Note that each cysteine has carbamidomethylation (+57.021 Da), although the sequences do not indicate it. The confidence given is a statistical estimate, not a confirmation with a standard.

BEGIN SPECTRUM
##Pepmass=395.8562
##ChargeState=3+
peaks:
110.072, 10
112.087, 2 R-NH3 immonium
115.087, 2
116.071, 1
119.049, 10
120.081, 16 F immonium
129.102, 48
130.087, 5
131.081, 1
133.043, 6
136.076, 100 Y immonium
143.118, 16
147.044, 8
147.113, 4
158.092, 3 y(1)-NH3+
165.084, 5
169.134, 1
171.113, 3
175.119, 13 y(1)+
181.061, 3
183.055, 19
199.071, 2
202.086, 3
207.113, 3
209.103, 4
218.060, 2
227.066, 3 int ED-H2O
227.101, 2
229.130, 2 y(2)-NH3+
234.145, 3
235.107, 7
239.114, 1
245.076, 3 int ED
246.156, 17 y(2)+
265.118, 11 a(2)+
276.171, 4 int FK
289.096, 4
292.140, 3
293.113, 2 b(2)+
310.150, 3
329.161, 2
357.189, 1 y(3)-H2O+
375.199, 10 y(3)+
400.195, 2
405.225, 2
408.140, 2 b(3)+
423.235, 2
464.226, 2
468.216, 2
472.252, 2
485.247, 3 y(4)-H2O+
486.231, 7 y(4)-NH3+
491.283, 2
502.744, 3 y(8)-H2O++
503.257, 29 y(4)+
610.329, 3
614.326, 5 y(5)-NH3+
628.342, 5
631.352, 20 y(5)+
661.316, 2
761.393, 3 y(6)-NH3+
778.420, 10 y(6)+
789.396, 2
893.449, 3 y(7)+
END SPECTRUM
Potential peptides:
* YEDFKQEAR (prob. 99%)
Formula: C52H76N14O18
Theoretical neutral mass: 1184.5462 Da
Precursor mass error: +0.5 ppm
Explained intensity: 57%
Backbone bonds with an ion: 7 of 8
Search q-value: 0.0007
Precursor neutral mass: 1184.547 Da
Order not fixed by the main ion series: Y1-E2

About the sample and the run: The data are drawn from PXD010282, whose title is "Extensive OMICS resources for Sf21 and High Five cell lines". The study covers Spodoptera frugiperda and Trichoplusia ni. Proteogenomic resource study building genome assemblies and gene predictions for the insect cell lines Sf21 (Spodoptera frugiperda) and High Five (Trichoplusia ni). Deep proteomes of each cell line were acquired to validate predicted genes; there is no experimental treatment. The sample: strain: Sf21; material: cells; extract: tryptic peptides, high pH reversed-phase prefractionated; method: MaxQuant Andromeda peak list, HCD FTMS. The digest was prepared with trypsin. Fragment m/z values are singly charged equivalents where a charge could be assigned, and as recorded otherwise.